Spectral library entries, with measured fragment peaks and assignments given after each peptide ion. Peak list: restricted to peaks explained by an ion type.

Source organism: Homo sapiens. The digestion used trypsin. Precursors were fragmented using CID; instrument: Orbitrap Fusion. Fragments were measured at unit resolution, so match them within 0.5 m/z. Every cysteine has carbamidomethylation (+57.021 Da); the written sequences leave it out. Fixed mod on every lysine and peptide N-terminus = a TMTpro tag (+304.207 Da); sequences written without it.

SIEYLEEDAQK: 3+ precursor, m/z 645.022
447.89, int 35 [y5(2+)]
451.31, int 756 [y1]
452.29, int 106 [y1 iso1]
455.85, int 84 [b5(2+)]
520.43, int 355 [b6(2+)]
562.36, int 66 [y2-NH3]
579.36, int 330 [y2]
580.38, int 87 [y2 iso1]
584.94, int 240 [b7(2+)]
633.36, int 233 [b8-H2O(2+) or y3-NH3]
639.16, int 200 [precursor-H2O(3+)]
677.97, int 999 [b9(2+)]
741.94, int 53 [b10(2+)]
765.53, int 48 [y4]
797.49, int 114 [b4]
798.56, int 62 [b4 iso1]
910.55, int 186 [b5]
911.51, int 75 [b5 iso1]
1039.64, int 129 [b6]
1040.54, int 54 [b6 iso1]
1168.78, int 29 [b7]
Certainty: confident, 99%

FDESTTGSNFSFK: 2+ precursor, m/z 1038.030
451.23, int 684 [y1]
567.33, int 708 [b2]
598.47, int 292 [y2]
685.44, int 504 [y3]
696.38, int 310 [b3]
783.46, int 265 [b4]
832.51, int 375 [y4]
884.39, int 229 [b5]
946.54, int 319 [y5]
967.41, int 331 [b6-H2O]
985.41, int 475 [b6]
1028.84, int 999 [precursor-H2O(2+)]
1090.61, int 554 [y7]
1129.51, int 239 [b8]
1191.67, int 480 [y8]
1243.66, int 411 [b9]
1292.70, int 329 [y9]
1379.78, int 520 [y10]
1390.71, int 397 [b10]
1477.66, int 343 [b11]
1508.80, int 726 [y11]
1606.78, int 233 [b12-H2O or y12-NH3]
1623.80, int 230 [y12]
1624.84, int 565 [b12]
Certainty: confident, 99%

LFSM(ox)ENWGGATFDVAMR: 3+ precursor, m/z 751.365
306.15, int 64 [y2]
377.17, int 145 [y3]
418.33, int 48 [b1]
476.30, int 64 [y4]
521.91, int 97 [b6(2+)]
565.33, int 97 [b2]
591.33, int 154 [y5]
596.99, int 46 [y11-H2O(2+)]
614.94, int 999 [b7(2+)]
643.64, int 249 [b8(2+)]
671.97, int 215 [b9(2+)]
707.53, int 306 [b10(2+)]
738.38, int 194 [y6]
799.50, int 81 [b4]
822.41, int 128 [y7-NH3 or b12-H2O(2+)]
831.53, int 40 [b12(2+)]
839.40, int 251 [y7]
840.42, int 123 [y7 iso1]
880.08, int 61 [b13-H2O(2+)]
888.87, int 49 [b13(2+)]
910.43, int 63 [y8]
928.46, int 45 [b5]
929.55, int 60 [b14-H2O(2+)]
938.63, int 183 [b14(2+)]
967.49, int 138 [y9]
968.46, int 69 [y9 iso1]
974.16, int 231 [b15(2+)]
1006.46, int 87 [y10-H2O]
1024.49, int 376 [y10]
1039.69, int 87 [b16(2+)]
1042.54, int 159 [b6]
1043.53, int 88 [b6 iso1]
1228.62, int 51 [b7]
Certainty: confident, 99%

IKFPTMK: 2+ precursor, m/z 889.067
390.40, int 95 [a1]
418.28, int 257 [b1]
419.36, int 44 [b1 iso1]
451.35, int 259 [y1]
452.50, int 35 [y1 iso1]
582.40, int 95 [y2]
664.00, int 100 [b6(2+)]
680.63, int 407 [y6(2+)]
683.35, int 91 [y3]
762.59, int 48 [y4-H2O]
780.50, int 999 [y4]
781.45, int 176 [y4 iso1]
822.65, int 35 [a2]
850.67, int 579 [b2]
851.66, int 126 [b2 iso1]
880.24, int 318 [precursor-H2O(2+)]
909.63, int 34 [y5-H2O]
927.65, int 508 [y5]
928.61, int 177 [y5 iso1]
969.79, int 152 [a3]
997.77, int 842 [b3]
998.77, int 221 [b3 iso1]
1195.79, int 159 [b5]
1196.78, int 38 [b5 iso1]
1326.97, int 259 [b6]
1327.88, int 76 [b6 iso1]
1359.94, int 499 [y6]
1360.91, int 160 [y6 iso1]
Certainty: confident, 99%